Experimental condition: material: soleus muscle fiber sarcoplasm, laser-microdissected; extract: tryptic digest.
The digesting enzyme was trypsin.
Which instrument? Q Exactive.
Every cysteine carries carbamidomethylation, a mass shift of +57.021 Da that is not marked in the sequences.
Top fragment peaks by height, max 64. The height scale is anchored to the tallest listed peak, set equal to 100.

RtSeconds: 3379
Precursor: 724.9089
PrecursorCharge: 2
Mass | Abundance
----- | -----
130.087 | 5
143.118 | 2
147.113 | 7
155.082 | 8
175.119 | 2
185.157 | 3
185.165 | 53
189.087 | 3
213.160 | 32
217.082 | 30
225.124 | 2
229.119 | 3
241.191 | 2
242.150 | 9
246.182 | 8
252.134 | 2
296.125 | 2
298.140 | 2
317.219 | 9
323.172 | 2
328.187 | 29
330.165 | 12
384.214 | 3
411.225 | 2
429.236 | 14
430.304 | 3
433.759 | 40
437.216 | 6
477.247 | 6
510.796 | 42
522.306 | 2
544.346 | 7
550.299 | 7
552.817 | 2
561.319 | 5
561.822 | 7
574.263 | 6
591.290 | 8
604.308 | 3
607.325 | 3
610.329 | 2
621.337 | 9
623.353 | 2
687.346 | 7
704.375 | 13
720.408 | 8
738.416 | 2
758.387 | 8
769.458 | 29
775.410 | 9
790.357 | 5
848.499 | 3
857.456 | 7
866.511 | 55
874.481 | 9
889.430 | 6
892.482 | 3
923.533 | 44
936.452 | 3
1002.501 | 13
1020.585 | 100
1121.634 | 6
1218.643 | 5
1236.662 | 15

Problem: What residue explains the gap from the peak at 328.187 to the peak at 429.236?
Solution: The residue mass of threonine (T) is 101.048, which matches the gap of 101.049.

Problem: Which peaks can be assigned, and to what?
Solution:
y1-NH3: 130.087
y1: 147.113
internal PG: 155.082
a2: 185.165
internal DT-CO: 189.087
b2: 213.160
internal DT: 217.082
internal LD: 229.119
y2: 246.182
internal PGP: 252.134
y3: 317.219
internal PPQ: 323.172
b3: 328.187
internal LDT: 330.165
b4-H2O: 411.225
b4: 429.236
y4: 430.304
y8²⁺: 433.759
internal PPQN: 437.216
internal PGPPQ: 477.247
y10²⁺: 510.796
y5: 544.346
internal PPQNL: 550.299
y11²⁺: 561.319
y11²⁺+i: 561.822
internal PGPPQN: 591.290
internal PPQNLA: 621.337
internal PQNLAV: 623.353
y7: 769.458
y8: 866.511
y9: 923.533
y10: 1020.585
y11: 1121.634
y12-H2O: 1218.643
y12: 1236.662

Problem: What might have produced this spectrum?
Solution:
  VLDTPGPPQNLAVK | near certain